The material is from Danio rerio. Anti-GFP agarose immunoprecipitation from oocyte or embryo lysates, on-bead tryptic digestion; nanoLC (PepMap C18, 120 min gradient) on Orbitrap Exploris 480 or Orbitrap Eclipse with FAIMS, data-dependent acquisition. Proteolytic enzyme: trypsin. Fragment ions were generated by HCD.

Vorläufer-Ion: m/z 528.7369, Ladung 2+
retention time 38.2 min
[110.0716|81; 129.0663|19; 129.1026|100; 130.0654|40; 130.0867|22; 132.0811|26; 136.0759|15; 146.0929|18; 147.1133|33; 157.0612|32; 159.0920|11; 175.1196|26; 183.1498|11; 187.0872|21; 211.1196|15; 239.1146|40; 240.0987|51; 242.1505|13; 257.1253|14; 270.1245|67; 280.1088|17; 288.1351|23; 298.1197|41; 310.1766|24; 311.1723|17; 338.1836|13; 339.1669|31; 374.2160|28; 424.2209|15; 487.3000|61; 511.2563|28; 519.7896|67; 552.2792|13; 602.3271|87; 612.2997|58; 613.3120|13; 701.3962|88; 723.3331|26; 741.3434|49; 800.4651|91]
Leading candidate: EWETSNYK
Chance of being right: 99%
Chemical formula: C47H65N11O17 | Theoretical neutral mass: 1055.4560 Da | Mass error: +3.1 ppm | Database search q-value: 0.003 | Source protein: NADH dehydrogenase [ubiquinone] 1 alpha subcomplex subunit 9, mitochondrial (ndufa9a, A8E515) | Location: 135-142 | Protein's organism: Danio rerio | Observed mass: 1055.459 Da | Order not fixed by the main ion series: E1-W2
Fragment assignments:
147.1133: y1
310.1766: y2
424.2209: y3
511.2563: y4
612.2997: y5
741.3434: y6
129.1026: y1-H2O
130.0867: y1-NH3
723.3331: y6-H2O
298.1197: b2-H2O
288.1351: a2
136.0759: imm Y
159.0920: imm W